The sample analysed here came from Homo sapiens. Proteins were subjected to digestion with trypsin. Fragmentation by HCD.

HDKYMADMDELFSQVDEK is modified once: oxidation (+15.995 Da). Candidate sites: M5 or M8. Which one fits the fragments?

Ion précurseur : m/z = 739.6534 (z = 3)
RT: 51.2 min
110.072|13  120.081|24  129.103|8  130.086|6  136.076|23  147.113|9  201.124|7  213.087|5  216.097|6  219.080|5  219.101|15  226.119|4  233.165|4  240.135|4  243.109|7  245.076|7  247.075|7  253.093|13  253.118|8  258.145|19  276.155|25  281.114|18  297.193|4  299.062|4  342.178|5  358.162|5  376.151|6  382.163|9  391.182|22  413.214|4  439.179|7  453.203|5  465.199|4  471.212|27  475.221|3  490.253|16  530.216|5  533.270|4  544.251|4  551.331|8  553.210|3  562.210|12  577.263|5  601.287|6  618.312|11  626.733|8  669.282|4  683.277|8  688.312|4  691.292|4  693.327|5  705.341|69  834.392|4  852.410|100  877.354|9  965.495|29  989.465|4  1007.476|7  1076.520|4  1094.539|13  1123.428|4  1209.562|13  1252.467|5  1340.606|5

Site: M5. Peptide: HDKYM[+15.9949]ADMDELFSQVDEK. The fragment evidence, b7^2 at 439.179, b7 at 877.354 and y11 at 1340.606, agrees with M5 but not with M8.

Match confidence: high
Assigned peaks:
ion	m/z
immonium H	110.072
immonium F	120.081
y1-18	129.103
y1-17	130.086
immonium Y	136.076
y1	147.113
internal SQ	216.097
internal M[+15.9949]A	219.080
internal DE	245.076
internal DM	247.075
b2	253.093
y2-18	258.145
y2	276.155
internal DEL	358.162
y3	391.182
b7^2	439.179
y4	490.253
b4	544.251
b9-18^2	553.210
b9^2	562.210
y5-17	601.287
y5	618.312
b10^2	626.733
b11^2	683.277
y6-17	688.312
b5	691.292
y6	705.341
y7-18	834.392
y7	852.410
b7	877.354
y8	965.495
y9-18	1076.520
y9	1094.539
b9	1123.428
y10	1209.562
b10	1252.467
y11	1340.606